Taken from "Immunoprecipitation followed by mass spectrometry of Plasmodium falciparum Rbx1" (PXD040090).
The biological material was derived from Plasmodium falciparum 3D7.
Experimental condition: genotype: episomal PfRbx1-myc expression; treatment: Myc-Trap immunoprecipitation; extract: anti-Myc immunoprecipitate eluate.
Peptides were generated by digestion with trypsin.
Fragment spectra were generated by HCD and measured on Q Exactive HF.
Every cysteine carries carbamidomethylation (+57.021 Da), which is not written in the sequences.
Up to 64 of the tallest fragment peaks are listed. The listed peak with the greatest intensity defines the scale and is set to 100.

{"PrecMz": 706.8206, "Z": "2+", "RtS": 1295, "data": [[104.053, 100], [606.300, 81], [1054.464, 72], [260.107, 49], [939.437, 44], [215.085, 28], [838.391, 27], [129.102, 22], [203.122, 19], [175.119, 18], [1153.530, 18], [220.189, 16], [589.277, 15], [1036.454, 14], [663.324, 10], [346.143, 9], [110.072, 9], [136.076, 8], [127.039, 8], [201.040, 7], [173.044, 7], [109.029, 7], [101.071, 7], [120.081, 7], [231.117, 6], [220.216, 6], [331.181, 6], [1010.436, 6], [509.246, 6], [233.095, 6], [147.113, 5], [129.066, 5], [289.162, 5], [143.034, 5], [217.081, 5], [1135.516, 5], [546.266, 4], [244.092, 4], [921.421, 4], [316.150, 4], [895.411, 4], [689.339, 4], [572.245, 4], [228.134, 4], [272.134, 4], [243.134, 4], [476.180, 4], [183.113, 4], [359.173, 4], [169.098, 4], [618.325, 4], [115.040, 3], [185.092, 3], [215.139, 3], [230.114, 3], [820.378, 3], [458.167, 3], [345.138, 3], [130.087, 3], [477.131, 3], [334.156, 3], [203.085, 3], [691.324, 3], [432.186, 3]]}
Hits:
#1 GAMVDTMTPGYNR (0.99)
PTMs: none
Precursor error: +3.0 ppm
Backbone bonds with an ion: 9 of 12
Protein's organism: Plasmodium falciparum
Assigned peaks: y1 (175.12) | y2 (289.16) | y4 (509.25) | y5 (606.30) | y7 (838.39) | y8 (939.44) | y9 (1054.46) | y10 (1153.53) | b2 (129.07) | b3 (260.11) | b4 (359.17) | y2-17 (272.13) | y5-17 (589.28) | y6-18 (689.34) | y7-18 (820.38) | y8-18 (921.42) | y9-18 (1036.45) | y10-18 (1135.52) | a2 (101.07) | a4 (331.18) | int(AM) (203.09) | int(MV-28) (203.12) | int(TM-18) (215.09) | int(DT) (217.08) | int(MV) (231.12) | int(TM) (233.10) | int(VDT) (316.15) | int(MVD) (346.14) | int(PGYN) (432.19) | immonium M (104.05) | immonium Y (136.08)